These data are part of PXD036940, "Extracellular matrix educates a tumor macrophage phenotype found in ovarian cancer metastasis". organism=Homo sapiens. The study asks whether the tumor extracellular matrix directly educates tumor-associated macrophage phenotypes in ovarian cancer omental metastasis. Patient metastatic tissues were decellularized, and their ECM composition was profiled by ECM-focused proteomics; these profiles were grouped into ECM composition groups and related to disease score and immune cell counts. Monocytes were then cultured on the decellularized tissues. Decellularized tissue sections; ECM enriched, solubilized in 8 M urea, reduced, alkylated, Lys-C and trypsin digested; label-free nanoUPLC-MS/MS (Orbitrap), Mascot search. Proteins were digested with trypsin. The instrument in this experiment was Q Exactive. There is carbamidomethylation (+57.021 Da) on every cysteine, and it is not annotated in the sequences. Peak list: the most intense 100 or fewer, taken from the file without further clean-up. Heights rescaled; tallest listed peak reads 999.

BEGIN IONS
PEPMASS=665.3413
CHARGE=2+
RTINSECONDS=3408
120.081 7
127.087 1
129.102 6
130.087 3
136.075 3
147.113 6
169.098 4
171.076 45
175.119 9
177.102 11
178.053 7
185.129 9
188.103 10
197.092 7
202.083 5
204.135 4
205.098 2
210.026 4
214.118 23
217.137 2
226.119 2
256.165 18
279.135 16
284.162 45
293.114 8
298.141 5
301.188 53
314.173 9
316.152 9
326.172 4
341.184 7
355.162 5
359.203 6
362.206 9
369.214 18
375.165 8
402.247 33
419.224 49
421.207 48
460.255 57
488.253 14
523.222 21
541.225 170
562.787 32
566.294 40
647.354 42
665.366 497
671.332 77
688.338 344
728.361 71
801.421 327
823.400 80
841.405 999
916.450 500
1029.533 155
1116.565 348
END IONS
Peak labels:
* 175.119 = y1 +R
* 402.247 = y3 +NI
* 688.338 = y6 +GND
* 801.421 = y7 +I
* 916.450 = y8 +D
* 1029.533 = y9 +L
* 1116.565 = y10 +S
* 214.118 = b2 +VN
* 197.092 = b2-NH3
* 202.083 = int NS
* 298.141 = int SLD-H2O
* 316.152 = int SLD
Candidate peptides:
1. VNSLDIGNDNIR, very high
Modified residues: none; Chemical formula: C54H92N18O21; Monoisotopic mass: 1328.6684 Da; Matched intensity: 41%; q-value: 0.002; Protein: Collagen alpha-3(VI) chain (COL6A3, P12111); Location: 666-677; Taxon: Homo sapiens; Termini: one end was not made by the enzyme; Residues whose order the peaks leave open: V1-N2, G7-D9, N10-I11